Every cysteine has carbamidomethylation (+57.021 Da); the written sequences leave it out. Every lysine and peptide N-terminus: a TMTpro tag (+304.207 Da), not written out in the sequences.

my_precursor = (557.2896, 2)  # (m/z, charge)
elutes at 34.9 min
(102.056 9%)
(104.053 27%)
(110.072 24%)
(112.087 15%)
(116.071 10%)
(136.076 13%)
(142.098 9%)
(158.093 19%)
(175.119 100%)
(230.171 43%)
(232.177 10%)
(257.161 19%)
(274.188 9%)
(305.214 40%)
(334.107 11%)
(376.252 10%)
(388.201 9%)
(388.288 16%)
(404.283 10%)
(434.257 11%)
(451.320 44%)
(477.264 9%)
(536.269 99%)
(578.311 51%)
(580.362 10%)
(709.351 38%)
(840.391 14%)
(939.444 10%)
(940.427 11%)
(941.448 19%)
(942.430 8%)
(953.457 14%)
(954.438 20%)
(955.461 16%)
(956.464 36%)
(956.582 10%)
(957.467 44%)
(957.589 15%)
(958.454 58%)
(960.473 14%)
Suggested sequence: ASDMMVR
ID confidence: firm
PTMs: only the fixed ones; Precursor error: +0.3 ppm; Share of listed intensity explained: 48%; Cleavages seen: 5 of 6; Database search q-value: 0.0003; Residues the ladder does not order: S2-D3
Matched peaks: y1 = 175.119; y4 = 536.269; b3 = 578.311; intact tag = 305.214; b4 = 709.351; imm(M) = 104.053; y1-NH3 = 158.093; y2-NH3 = 257.161; imm(R-NH3) = 112.087; b5 = 840.391; int. SDM = 334.107; b1 = 376.252; y3-NH3 = 388.201; y2 = 274.188

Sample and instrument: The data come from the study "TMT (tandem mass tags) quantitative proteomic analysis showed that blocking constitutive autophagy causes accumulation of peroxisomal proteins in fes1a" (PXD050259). Organism(s): Arabidopsis thaliana. The sample: material: seedlings; medium: MS solid medium. Proteins were digested with trypsin. Tandem mass spectra were obtained on Q Exactive HF by means of HCD fragmentation.